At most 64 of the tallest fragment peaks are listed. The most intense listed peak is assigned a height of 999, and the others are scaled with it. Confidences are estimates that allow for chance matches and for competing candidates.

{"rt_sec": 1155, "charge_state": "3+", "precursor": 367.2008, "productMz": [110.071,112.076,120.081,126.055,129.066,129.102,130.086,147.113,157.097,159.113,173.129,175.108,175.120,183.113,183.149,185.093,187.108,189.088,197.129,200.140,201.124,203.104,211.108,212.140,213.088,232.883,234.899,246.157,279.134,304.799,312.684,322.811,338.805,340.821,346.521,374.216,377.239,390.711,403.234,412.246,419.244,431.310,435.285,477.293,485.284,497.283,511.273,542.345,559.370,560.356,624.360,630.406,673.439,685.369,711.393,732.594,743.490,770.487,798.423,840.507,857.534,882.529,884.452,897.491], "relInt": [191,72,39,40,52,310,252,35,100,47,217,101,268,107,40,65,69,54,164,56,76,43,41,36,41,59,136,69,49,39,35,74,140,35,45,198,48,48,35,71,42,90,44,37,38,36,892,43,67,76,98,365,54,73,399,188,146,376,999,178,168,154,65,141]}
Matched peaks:
175.120: y1+ +R
246.157: y2+ +A
374.216: y3+ +Q
511.273: y4+ +H
624.360: y5+ +L
312.684: y5++
711.393: y6+ +S
798.423: y7+ +S
897.491: y8+ +V
203.104: b2+ +TT
390.711: y7-H2O++
185.093: b2-H2O+
175.108: a2+
159.113: internal VS-CO
173.129: internal TV-CO
183.113: internal TV-H2O
187.108: internal VS
201.124: internal TV
110.071: immonium H
Best candidate: TTVSSLHQAR [0.99]
Chemical formula: C45H78N16O16
Taxon: Homo sapiens

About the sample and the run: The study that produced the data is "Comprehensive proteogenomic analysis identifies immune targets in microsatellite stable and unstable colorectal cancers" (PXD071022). Sample origin: Homo sapiens. Frozen tumour tissue was homogenised and lysed in CHAPS. MHC I complexes were immunoprecipitated with W6/32, eluted with acid and peptides desalted on C18 stage tips. Runs used a nanoLC Aurora 25 cm C18 column with a 106 min gradient on an Orbitrap Ascend in DDA mode. The sample: material: primary tumor tissue (colon); clinical group: colorectal adenocarcinoma; extract: HLA class I peptides (W6/32 immunoprecipitation). No protease was used to prepare these peptides. MS used: Orbitrap Ascend.